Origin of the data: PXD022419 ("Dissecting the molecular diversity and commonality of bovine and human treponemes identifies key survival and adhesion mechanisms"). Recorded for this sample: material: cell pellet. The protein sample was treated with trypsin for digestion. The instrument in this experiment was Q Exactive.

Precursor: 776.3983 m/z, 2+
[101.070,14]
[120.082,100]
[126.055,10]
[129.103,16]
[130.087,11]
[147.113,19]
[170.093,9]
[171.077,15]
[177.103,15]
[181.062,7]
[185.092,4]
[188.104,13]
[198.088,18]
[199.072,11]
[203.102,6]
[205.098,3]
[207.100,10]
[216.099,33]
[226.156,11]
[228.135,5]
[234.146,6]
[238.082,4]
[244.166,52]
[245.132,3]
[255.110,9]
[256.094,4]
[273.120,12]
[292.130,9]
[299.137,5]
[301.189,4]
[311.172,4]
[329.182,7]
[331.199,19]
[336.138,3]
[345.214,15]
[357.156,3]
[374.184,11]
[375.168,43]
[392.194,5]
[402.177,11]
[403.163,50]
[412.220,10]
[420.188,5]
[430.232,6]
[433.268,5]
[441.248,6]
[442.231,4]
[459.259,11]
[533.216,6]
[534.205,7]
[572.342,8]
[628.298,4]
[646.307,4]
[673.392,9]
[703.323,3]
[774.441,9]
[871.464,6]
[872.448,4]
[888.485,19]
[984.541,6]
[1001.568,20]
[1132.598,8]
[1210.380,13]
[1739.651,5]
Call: QSGFMLNTTLNTPK (99%)
Explained intensity: 76%
Bonds covered: 12 of 13
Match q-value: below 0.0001
Source protein: Pseudouridine-5'-phosphate glycosidase (yeiN, A0A0B7GQT0)
Precursor neutral mass: 1550.782 Da
Assignments: y1 at 147.113, y2 at 244.166, y3 at 345.214, y4 at 459.259, y5 at 572.342, y6 at 673.392, y7 at 774.441, y8 at 888.485, y9 at 1001.568, y10 at 1132.598, b2 at 216.099, b3 at 273.120, b4 at 420.188, y1-H2O at 129.103, y1-NH3 at 130.087, y2-H2O at 226.156, y4-H2O at 441.248, y4-NH3 at 442.231, y8-NH3 at 871.464, y9-NH3 at 984.541, b2-H2O at 198.088, b2-NH3 at 199.072, b3-H2O at 255.110, b3-NH3 at 256.094, b4-H2O at 402.177, b4-NH3 at 403.163, b5-H2O at 533.216, b5-NH3 at 534.205, b6-H2O at 646.307, a1 at 101.070, a2 at 188.104, a4 at 392.194, int GF-CO at 177.103, int TT-H2O at 185.092, int TT at 203.102, int GF at 205.098, int LN at 228.135, int ML at 245.132, int SGF at 292.130, int LNT-H2O at 311.172, int LNT at 329.182, int GFM at 336.138, int LNTT at 430.232, F immonium at 120.082